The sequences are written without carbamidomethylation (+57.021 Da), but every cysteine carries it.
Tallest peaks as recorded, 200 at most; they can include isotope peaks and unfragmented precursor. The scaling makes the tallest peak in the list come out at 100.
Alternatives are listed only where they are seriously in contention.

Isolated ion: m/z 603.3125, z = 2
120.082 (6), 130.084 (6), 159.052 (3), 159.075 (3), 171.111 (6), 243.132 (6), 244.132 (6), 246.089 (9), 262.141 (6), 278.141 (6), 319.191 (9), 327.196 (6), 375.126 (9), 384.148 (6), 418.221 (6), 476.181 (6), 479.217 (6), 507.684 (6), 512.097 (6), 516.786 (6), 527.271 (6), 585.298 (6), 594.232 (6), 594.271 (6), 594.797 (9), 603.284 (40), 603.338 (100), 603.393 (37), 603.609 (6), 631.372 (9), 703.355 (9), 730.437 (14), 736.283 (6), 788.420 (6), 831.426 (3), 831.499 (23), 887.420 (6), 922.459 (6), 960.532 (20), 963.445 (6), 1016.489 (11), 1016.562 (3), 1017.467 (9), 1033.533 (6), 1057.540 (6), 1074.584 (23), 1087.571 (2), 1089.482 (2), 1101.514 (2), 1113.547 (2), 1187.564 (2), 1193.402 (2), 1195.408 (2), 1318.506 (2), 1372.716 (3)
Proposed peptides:
* MNETVNVVTAK (confident, 99%)
PTMs: none | Chemical formula: C50H88N14O18S | Monoisotopic mass: 1204.6122 Da | Share of listed intensity explained: 28% | Bond coverage: 6 of 10 | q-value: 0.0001 | From protein: ADP-ribosylation factor GTPase-activating protein (CEY00_Acc16861, A0A2R6QKE2) | Species: Actinidia chinensis
Interpreted peaks:
319.19,y3 +TAK
631.37,y6 +NVV
730.44,y7 +V
831.50,y8 +T
960.53,y9 +E
1074.58,y10 +N
246.09,b2 +MN
375.13,b3 +E
476.18,b4 +T
887.42,b8
130.08,y1-NH3
1057.54,y10-NH3
594.80,prec-NH3^2

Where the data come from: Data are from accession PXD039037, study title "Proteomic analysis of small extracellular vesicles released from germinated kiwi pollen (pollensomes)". Derived from Actinidia chinensis. Experimental condition: material: extracellular vesicles from pollen; treatment: germinated pollen; medium: germination medium (10% sucrose, boric acid, calcium nitrate). Peptides were produced with trypsin as the protease. For these measurements the instrument was TripleTOF 6600.